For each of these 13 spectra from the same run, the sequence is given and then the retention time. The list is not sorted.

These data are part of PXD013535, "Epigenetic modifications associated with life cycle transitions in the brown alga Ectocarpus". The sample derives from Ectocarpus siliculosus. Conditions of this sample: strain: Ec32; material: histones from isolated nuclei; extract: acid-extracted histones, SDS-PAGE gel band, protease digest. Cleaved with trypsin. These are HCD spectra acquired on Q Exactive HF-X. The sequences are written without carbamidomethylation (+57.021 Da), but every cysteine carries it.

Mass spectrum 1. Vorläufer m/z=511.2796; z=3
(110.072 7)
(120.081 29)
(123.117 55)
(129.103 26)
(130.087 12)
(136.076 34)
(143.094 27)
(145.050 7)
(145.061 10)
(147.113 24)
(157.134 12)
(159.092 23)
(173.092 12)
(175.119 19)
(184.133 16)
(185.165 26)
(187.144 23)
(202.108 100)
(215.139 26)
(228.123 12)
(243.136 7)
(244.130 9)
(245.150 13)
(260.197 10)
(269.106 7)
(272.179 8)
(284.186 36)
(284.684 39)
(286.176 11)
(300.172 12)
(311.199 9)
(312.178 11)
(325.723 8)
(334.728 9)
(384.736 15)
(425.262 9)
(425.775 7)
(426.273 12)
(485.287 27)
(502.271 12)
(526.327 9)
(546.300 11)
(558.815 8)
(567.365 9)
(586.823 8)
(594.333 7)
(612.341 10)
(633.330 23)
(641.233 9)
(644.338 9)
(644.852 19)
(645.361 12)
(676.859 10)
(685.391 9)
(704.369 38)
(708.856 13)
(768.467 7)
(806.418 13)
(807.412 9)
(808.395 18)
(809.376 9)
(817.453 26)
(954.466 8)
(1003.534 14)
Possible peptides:
1. SGVTALWLASGEGRK (very high)
Fragment ions: y1-H2O 129.10, y1-NH3 130.09, b2 145.06, y1 147.11, immonium W 159.09, b3 244.13, int. TAL 286.18, y9²⁺ 502.27, y5 546.30, y10²⁺ 558.82, y11²⁺ 594.33, y6 633.33, y12²⁺ 644.85, y13-H2O²⁺ 685.39, y7 704.37, y8 817.45, y9 1003.53
RT (min): 53.8

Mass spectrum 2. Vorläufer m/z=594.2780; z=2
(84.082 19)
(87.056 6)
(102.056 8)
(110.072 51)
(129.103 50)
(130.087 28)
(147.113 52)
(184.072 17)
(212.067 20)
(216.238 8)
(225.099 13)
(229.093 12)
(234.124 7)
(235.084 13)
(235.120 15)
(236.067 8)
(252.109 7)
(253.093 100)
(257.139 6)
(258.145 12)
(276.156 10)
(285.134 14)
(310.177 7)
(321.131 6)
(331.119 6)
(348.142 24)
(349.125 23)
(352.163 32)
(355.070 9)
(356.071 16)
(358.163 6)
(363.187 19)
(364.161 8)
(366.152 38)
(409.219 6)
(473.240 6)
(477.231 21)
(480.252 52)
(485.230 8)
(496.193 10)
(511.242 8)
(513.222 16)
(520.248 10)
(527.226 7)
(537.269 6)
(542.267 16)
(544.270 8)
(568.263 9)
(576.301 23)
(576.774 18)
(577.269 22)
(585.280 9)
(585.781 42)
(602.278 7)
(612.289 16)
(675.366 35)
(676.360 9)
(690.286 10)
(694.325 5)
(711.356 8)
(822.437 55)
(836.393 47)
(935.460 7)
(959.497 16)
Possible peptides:
1. DHVPHEYYK (very high)
Fragment ions: immonium K-NH3 84.08, immonium E 102.06, immonium H 110.07, y1-H2O 129.10, y1-NH3 130.09, y1 147.11, a2 225.10, b2-H2O 235.08, b2 253.09, y2 310.18, b3 352.16, b6²⁺ 358.16, int. PHE 364.16, y3 473.24, int. PHEY 527.23, b5-H2O 568.26, p-H2O²⁺ 585.28, y4 602.28, int. PHEYY 690.29, y6 836.39, y7 935.46
Likely co-fragmented peptide: NNHFVVNSEK, 2+, precursor 594.29. Ions: b2 229.09, y2 276.16, y3 363.19, b3 366.15, y4 477.23, b4 513.22, y5 576.30, b5 612.29, y6 675.37, b6 711.36, y7 822.44, y8 959.50
RT (min): 23.2

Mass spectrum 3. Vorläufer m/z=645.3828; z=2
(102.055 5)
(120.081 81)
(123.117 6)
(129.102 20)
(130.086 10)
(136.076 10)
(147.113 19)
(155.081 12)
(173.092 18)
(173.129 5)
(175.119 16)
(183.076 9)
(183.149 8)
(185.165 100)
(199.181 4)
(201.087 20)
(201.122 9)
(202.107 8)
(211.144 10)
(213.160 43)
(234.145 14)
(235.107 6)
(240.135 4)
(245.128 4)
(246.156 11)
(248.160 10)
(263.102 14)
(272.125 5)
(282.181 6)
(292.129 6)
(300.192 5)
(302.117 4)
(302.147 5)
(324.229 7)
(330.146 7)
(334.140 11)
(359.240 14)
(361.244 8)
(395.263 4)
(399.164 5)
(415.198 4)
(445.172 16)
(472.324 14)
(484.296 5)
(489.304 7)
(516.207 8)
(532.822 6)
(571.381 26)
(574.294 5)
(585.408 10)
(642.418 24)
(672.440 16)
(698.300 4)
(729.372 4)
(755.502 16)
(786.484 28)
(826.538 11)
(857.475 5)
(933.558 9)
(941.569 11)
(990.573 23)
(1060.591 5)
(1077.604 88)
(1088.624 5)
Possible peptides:
1. VLSGFNSLLLAR (very high)
Fragment ions: immonium F 120.08, int. LS-CO 173.13, y1 175.12, a2 185.17, int. LS 201.12, b2 213.16, y2 246.16, b3-H2O 282.18, int. SGF 292.13, b3 300.19, y3 359.24, y4 472.32, y5 585.41, y6 672.44, y7 786.48, y8 933.56, y9 990.57, y10 1077.60
Likely co-fragmented peptide: EAFDALAPIITK, 2+, precursor 644.86. Ions: y1 147.11, b2 201.09, y2 248.16, y3 361.24, y5 571.38, y6 642.42, y7 755.50, y8 826.54, y9 941.57
RT (min): 76.3

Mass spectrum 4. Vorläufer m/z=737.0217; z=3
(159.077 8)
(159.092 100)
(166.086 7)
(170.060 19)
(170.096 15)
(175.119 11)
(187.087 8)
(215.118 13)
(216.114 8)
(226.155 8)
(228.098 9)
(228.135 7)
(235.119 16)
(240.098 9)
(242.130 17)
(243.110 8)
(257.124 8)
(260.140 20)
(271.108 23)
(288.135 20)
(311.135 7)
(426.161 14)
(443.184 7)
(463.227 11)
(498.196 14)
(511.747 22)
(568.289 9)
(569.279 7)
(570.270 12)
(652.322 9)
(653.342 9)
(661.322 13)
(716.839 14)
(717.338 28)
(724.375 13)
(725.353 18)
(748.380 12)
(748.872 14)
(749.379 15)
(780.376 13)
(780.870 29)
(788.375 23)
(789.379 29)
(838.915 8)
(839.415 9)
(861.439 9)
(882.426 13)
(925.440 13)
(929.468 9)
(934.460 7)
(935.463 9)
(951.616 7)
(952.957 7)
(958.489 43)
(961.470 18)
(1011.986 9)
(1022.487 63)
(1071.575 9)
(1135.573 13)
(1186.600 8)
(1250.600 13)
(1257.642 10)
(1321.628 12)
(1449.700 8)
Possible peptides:
1. WTGTSVQQADLPHAFFM(ox)TR (very high)
Fragment ions: int. TG 159.08, immonium W 159.09, y1 175.12, int. VQ 228.14, int. PH 235.12, int. QQ 257.12, a2 260.14, b2 288.14, int. DLPH 463.23, y8²⁺ 511.75, y9²⁺ 568.29, y4 570.27, y11-H2O²⁺ 652.32, y5-CH4SO 653.34, y11²⁺ 661.32, y12-NH3²⁺ 716.84, y5 717.34, y6-CH4SO 724.38, y12²⁺ 725.35, y13-H2O²⁺ 780.38, y13-NH3²⁺ 780.87, y6 788.38, y13²⁺ 789.38, y14²⁺ 838.92, y14²⁺ M+1 839.42, y7-CH4SO 861.44, y15²⁺ 882.43, y7 925.44, y17-CH4SO²⁺ 929.47, y17-NH3²⁺ 952.96, y8-CH4SO 958.49, y17²⁺ 961.47, y18²⁺ 1011.99, y8 1022.49, y9-CH4SO 1071.58, y9 1135.57, y10-CH4SO 1186.60, y10 1250.60, y11-CH4SO 1257.64, y11 1321.63, y12 1449.70
RT (min): 67.0

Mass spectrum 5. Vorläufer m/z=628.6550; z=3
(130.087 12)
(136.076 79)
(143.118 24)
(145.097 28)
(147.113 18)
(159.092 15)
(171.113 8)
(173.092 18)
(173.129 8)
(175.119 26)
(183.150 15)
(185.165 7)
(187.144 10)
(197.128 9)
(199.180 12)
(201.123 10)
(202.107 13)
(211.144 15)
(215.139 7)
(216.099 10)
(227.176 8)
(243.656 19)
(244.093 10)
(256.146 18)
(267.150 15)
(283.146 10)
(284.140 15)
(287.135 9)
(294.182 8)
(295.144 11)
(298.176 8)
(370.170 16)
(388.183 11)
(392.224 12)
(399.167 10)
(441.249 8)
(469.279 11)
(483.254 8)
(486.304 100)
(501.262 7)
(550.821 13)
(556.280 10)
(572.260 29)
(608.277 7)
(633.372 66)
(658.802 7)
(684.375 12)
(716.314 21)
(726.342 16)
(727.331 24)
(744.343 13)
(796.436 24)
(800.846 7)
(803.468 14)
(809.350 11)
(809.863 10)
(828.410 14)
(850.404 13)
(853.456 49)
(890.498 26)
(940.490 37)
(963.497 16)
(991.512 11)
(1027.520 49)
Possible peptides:
1. TANTIGDALSSGYFPTLR (very high)
Fragment ions: immonium Y 136.08, int. IG-CO 143.12, a2 145.10, int. IG 171.11, b2 173.09, int. LS-CO 173.13, y1 175.12, int. TI-CO 187.14, int. TI-H2O 197.13, int. LS 201.12, int. TI 215.14, int. NT 216.10, y4²⁺ 243.66, int. GDA 244.09, b3 287.14, b4-H2O 370.17, b4 388.18, y4-NH3 469.28, b5-H2O 483.25, y4 486.30, b5 501.26, y5 633.37, b8-H2O 726.34, b8-NH3 727.33, y6 796.44, y7 853.46, y8 940.49, y9 1027.52
RT (min): 80.8

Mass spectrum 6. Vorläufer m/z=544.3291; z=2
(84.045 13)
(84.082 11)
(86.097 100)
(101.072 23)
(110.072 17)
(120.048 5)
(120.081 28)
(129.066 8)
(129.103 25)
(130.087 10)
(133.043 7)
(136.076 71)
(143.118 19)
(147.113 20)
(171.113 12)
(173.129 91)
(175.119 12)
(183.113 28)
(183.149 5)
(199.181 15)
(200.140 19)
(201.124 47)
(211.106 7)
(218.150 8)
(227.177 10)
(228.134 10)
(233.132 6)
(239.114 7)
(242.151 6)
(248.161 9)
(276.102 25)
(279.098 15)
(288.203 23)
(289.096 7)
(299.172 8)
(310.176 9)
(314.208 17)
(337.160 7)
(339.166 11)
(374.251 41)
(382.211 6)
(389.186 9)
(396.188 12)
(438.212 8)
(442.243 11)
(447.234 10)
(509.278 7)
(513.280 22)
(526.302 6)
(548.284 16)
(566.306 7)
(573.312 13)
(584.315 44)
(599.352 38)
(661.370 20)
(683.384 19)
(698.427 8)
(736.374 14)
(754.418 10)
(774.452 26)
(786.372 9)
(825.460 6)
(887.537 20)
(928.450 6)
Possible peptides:
1. SIILITHYK (very high)
Fragment ions: immonium K-NH3 84.08, immonium L/I 86.10, immonium H 110.07, y1-H2O 129.10, y1-NH3 130.09, immonium Y 136.08, y1 147.11, a2 173.13, b2-H2O 183.11, int. II-CO 199.18, b2 201.12, int. II 227.18, int. TH 239.11, y2 310.18, b3 314.21, y3 447.23, y4 548.28, y5 661.37, y6 774.45, y7 887.54
Likely co-fragmented peptide: QVQGLYDAAVAAGHTK, 3+, precursor 543.62. Ions: b2 228.13, y2 248.16, y4 442.24, y5 513.28, b5 526.30, y6 584.32, y7 683.38, y8 754.42, y9 825.46
RT (min): 45.1

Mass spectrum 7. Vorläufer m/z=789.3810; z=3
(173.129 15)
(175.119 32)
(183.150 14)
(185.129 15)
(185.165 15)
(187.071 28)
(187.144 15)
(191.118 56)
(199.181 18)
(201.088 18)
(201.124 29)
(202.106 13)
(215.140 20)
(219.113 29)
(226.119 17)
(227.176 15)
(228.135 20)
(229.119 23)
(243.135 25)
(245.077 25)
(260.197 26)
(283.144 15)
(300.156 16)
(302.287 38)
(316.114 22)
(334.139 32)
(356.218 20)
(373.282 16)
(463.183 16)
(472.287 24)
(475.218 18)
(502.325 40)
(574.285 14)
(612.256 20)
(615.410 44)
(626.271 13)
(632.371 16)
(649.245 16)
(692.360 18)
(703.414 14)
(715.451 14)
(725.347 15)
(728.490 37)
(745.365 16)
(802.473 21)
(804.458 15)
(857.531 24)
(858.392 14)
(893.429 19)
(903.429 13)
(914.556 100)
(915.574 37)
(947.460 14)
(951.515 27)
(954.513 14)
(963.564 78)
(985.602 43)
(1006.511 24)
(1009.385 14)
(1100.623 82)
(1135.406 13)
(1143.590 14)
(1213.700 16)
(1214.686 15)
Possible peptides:
1. AFDEADTDGSGSLDAGEILELLK (very high)
Fragment ions: y3²⁺ 187.14, a2 191.12, b2 219.11, y2 260.20, int. LDA 300.16, int. DEA 316.11, b3 334.14, int. EIL 356.22, y3 373.28, b4 463.18, y4 502.33, y5 615.41, b6 649.25, y6 728.49, y7 857.53, y8 914.56, y9 985.60, b10 1009.39, y10 1100.62, b12-H2O 1135.41, y11 1213.70
RT (min): 103.0

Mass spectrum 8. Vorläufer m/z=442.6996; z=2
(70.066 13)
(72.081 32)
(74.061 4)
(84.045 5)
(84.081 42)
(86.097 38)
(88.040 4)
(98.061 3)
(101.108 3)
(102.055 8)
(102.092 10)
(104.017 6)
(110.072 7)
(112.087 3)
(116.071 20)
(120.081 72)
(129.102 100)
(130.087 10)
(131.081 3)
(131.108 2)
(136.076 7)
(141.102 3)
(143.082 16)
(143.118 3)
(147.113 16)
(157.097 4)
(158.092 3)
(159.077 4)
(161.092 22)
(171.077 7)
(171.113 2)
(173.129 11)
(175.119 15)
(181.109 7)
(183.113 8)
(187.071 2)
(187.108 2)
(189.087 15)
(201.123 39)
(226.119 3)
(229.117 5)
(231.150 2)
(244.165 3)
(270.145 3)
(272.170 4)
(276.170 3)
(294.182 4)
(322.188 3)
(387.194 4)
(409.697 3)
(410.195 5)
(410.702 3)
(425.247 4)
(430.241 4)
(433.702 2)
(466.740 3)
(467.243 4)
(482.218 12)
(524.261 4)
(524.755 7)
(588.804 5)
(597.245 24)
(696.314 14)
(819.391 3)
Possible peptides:
1. STVDCFR (very high)
Fragment ions: immonium V 72.08, immonium T 74.06, immonium D 88.04, immonium R-NH3 112.09, immonium F 120.08, y1-NH3 158.09, a2 161.09, b2-H2O 171.08, y1 175.12, b2 189.09, b3-H2O 270.15, y2 322.19, y3 482.22, y4 597.25, y5 696.31
RT (min): 30.0

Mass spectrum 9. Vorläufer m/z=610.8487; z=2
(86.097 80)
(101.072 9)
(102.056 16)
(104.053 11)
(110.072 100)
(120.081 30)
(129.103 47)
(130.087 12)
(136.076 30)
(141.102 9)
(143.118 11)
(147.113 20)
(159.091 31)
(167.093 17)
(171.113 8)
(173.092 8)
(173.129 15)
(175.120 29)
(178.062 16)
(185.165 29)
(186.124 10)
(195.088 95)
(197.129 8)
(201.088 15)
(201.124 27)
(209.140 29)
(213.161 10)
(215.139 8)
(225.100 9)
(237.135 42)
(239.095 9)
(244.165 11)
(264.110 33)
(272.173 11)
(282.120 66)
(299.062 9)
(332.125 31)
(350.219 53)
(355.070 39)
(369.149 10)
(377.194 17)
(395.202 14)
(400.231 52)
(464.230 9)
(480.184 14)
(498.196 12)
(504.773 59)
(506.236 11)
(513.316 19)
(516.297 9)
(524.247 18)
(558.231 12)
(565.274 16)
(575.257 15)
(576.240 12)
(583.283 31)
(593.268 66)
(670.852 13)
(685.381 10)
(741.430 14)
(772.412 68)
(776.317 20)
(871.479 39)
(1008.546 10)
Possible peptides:
1. LVHVSWVQPR (very high)
Fragment ions: immonium L/I 86.10, immonium Q 101.07, immonium H 110.07, immonium W 159.09, y1 175.12, a2 185.17, b2 213.16, y2 272.17, b3 350.22, y3 400.23, y8²⁺ 504.77, y5 685.38, y6 772.41, y7 871.48, y8 1008.55
RT (min): 45.5

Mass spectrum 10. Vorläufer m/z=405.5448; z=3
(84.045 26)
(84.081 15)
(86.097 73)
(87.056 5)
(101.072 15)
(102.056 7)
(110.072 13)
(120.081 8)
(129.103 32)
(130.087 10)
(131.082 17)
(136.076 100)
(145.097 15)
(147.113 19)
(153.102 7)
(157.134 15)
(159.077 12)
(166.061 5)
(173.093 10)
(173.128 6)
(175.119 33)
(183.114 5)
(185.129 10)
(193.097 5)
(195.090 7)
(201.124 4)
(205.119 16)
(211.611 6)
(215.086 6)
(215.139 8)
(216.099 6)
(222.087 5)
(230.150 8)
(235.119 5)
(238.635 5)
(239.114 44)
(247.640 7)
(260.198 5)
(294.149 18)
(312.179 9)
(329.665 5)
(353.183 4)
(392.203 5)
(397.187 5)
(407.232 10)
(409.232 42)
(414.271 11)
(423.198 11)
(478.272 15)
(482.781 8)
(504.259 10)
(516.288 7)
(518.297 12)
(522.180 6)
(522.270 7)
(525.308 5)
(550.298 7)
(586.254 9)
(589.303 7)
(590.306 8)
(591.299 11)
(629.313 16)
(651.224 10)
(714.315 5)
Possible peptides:
1. THPSVSQAIM(ox)K (very high)
Fragment ions: immonium Q-NH3 84.05, immonium K-NH3 84.08, immonium L/I 86.10, immonium Q 101.07, immonium H 110.07, y1-H2O 129.10, y1-NH3 130.09, y1 147.11, y2-CH4SO 230.15, b2 239.11, y2 294.15, y3 407.23, y4-CH4SO 414.27, b4 423.20, y4 478.27, b5-H2O 504.26, b5 522.27, y5-NH3 589.30
RT (min): 24.8

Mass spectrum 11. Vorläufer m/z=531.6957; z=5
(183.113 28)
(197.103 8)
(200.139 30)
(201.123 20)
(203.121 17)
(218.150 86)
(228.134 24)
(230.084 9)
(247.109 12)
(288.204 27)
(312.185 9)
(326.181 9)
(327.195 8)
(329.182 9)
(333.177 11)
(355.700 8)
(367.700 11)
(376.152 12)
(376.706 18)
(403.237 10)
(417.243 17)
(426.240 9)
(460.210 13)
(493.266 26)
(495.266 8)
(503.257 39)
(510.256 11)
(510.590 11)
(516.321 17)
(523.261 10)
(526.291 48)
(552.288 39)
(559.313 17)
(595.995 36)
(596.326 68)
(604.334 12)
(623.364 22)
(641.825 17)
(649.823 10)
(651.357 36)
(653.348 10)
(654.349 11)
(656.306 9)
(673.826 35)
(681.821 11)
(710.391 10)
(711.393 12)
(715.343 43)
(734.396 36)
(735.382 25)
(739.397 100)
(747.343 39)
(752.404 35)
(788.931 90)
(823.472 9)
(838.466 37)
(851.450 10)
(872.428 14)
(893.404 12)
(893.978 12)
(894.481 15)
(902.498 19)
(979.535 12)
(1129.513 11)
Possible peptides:
1. GRPPSGVTVQVVGIRPQSEGHVELR (very high)
Fragment ions: int. VT-H2O 183.11, b2-NH3 197.10, int. VQ-CO 200.14, int. VT 201.12, int. VQ 228.13, y2 288.20, b7²⁺ 326.18, y5²⁺ 327.20, int. TVQ 329.18, y6²⁺ 355.70, b8-H2O²⁺ 367.70, b8²⁺ 376.71, y3 417.24, b9²⁺ 426.24, y13³⁺ 493.27, b5 495.27, y4 516.32, y14³⁺ 526.29, b6 552.29, y15³⁺ 559.31, a7 623.36, b7 651.36, y11²⁺ 654.35, y6 710.39, b8-H2O 734.40, b8-NH3 735.38, y13²⁺ 739.40, b8 752.40, y14²⁺ 788.93, y15²⁺ 838.47, y16-NH3²⁺ 893.98, y16-NH3²⁺ M+1 894.48, y16²⁺ 902.50, b10 979.54
RT (min): 47.1

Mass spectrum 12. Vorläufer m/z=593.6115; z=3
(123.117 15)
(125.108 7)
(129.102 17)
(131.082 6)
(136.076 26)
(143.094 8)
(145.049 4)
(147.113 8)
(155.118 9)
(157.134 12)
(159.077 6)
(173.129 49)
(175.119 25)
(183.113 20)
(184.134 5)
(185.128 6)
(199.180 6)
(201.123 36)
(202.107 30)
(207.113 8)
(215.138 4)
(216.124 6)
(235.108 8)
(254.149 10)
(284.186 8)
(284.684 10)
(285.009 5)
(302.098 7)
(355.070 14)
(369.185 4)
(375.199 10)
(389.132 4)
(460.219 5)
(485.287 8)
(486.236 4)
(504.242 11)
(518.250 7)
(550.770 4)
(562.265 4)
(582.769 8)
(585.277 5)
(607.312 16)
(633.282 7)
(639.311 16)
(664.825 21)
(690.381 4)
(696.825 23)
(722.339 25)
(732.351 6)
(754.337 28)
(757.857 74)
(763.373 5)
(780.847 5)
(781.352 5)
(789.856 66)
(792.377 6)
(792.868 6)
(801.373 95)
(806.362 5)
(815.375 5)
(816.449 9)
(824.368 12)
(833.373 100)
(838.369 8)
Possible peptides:
1. LSADDIERM(ox)VEEAER (very high)
Fragment ions: int. SA-CO 131.08, int. SA 159.08, a2 173.13, y1 175.12, b2-H2O 183.11, b2 201.12, b3-H2O 254.15, int. ADD 302.10, y3 375.20, int. SADD 389.13, y4-H2O 486.24, y4 504.24, y8²⁺ 518.25, y9-CH4SO²⁺ 550.77, y9²⁺ 582.77, y10-CH4SO²⁺ 607.31, y5 633.28, y10²⁺ 639.31, y11-CH4SO²⁺ 664.83, y11²⁺ 696.83, y12-CH4SO²⁺ 722.34, y6 732.35, y12²⁺ 754.34, y13-CH4SO²⁺ 757.86, y13-H2O²⁺ 780.85, y13-H2O²⁺ M+1 781.35, y13²⁺ 789.86, y14-CH4SO²⁺ 801.37, y14-H2O²⁺ 824.37, y14²⁺ 833.37
RT (min): 66.6

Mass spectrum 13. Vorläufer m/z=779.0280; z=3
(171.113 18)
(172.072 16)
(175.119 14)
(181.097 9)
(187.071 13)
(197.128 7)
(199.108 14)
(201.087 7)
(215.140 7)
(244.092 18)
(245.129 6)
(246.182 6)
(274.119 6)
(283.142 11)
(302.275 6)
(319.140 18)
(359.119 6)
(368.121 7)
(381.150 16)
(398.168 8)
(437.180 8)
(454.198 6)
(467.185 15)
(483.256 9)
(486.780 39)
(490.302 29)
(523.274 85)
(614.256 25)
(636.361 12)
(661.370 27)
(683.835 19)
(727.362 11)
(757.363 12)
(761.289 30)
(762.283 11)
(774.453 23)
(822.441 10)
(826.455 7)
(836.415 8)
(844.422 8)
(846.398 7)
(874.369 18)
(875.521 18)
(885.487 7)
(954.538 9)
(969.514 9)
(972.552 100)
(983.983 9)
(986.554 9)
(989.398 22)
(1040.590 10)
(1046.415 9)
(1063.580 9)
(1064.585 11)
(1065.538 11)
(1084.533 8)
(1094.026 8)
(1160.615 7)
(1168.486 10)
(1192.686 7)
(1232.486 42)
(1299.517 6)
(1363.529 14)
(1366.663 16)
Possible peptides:
1. HDDVFM(ox)LDGEGMPTIGNPFVK (very high)
Fragment ions: int. IG 171.11, int. GN 172.07, int. PT-H2O 181.10, int. GE 187.07, y3²⁺ 197.13, int. PT 199.11, int. TI 215.14, int. GEG 244.09, int. PF 245.13, y2 246.18, int. DGEG 359.12, b3 368.12, b6²⁺ 381.15, b4 467.19, int. PTIGN 483.26, y9²⁺ 486.78, y4 490.30, b5 614.26, y6 661.37, b6 761.29, y7 774.45, b7 874.37, y9-H2O 954.54, y9 972.55, b8 989.40, b9 1046.42, y11 1160.62, b11-CH4SO 1168.49, b11 1232.49, b12 1363.53
RT (min): 85.2